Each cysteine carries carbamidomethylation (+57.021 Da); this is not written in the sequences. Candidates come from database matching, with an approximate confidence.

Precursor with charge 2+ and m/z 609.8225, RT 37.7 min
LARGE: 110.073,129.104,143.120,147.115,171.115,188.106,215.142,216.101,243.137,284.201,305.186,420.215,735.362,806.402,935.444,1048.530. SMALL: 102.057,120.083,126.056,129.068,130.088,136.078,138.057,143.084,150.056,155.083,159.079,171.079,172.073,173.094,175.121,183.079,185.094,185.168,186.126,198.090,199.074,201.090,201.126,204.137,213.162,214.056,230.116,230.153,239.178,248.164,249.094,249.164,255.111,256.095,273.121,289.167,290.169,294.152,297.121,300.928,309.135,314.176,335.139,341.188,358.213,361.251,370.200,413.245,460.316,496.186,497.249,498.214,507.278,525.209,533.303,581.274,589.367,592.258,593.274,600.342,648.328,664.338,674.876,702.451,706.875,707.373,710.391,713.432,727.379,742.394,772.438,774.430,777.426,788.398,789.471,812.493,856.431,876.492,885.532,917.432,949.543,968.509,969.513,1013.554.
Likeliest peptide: AVLEASDIDTGK, near certain
PTMs: none
Molecular formula: C51H87N13O21
Monoisotopic mass: 1217.6139 Da
Intensity explained: 58%
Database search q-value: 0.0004
Source protein: DnaD domain protein (MX635_07460, A0AAW8RA45)
Residues: 244-255
Taxon: Carnobacterium divergens
Neutral mass: 1217.630 Da
Residues the ladder does not order: A1-V2
Annotation:
y8 806.402
a2 143.120
b2 171.115
y9 935.444
LE internal 243.137
y10 1048.530
LE-CO internal 215.142
y7 735.362
y3 305.186
y1-H2O 129.104
y4 420.215
b3 284.201
y1 147.115
y5 533.303
y9-H2O 917.432
LEA internal 314.176
y6 648.328
EA-CO internal 173.094
y2 204.137
y1-NH3 130.088
EA-H2O internal 183.079
Imm-E 102.057
VL internal 213.162
b4 413.245
VL-CO internal 185.168
AS internal 159.079
EA internal 201.090
y2-H2O 186.126

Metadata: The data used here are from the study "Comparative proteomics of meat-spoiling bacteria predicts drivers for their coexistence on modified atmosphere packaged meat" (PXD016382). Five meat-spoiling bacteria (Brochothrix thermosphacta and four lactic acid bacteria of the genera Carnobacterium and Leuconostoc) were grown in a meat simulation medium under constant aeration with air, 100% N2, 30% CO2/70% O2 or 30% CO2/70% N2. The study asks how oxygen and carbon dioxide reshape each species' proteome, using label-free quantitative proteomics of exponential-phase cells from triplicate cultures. Sample conditions: material: bacterial cells; medium: meat simulation medium; time: exponential growth phase. The protein sample was treated with trypsin for digestion. Precursors were fragmented using HCD; instrument: Q Exactive HF-X.